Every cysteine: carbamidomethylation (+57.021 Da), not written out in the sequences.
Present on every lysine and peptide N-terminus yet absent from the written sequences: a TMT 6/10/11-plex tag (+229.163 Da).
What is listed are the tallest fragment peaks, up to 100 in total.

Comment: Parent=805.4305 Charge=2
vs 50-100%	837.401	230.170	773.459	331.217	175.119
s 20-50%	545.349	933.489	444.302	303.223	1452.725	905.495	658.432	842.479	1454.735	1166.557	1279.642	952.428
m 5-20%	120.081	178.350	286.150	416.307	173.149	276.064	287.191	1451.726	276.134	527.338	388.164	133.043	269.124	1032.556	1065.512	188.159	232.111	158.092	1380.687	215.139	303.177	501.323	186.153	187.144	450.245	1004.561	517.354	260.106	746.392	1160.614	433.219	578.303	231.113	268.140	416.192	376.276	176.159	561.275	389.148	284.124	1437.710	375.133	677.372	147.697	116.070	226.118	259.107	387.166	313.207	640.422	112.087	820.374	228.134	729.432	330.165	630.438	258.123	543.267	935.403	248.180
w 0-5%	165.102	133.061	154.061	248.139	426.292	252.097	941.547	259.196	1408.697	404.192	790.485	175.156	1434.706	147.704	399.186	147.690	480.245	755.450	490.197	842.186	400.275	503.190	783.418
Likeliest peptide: TLTIDCVQFQR (99%)
Calculated mass: 1608.8497 Da
Mass error: -2.0 ppm
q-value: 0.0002
Observed mass: 1608.846 Da
Residues the ladder does not order: none
Fragment assignments:
837.401: y6
230.170: tag ion
773.459: b5
331.217: b1
175.119: y1
545.349: b3
933.489: b6
444.302: b2
303.223: a1
905.495: a6
658.432: b4
1166.557: y9
1279.642: y10
952.428: y7
120.081: imm(F)
286.150: y2-17
416.307: a2
276.064: internal DC
276.134: internal QF
527.338: b3-18
388.164: internal CVQ
133.043: imm(C(cam))
1032.556: b7
1065.512: y8
232.111: internal CV-28
158.092: y1-17
215.139: internal LT
303.177: y2
187.144: internal LT-28
450.245: y3
1004.561: a7
517.354: a3
260.106: internal CV
1160.614: b8
433.219: y3-17
578.303: y4
561.275: y4-17
389.148: internal IDC
375.133: internal DCV
677.372: y5
640.422: b4-18
112.087: imm(R-17)
820.374: y6-17
228.134: internal VQ
330.165: internal TID
630.438: a4
935.403: y7-17
248.139: internal QF-28
426.292: b2-18
404.192: internal QFQ
755.450: b5-18
490.197: internal TIDC
503.190: internal DCVQ

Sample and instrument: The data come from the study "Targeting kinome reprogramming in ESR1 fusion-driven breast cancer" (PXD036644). The study covers Homo sapiens and Mus musculus. Digestion: trypsin. Fragmentation: HCD; instrument: LTQ Orbitrap.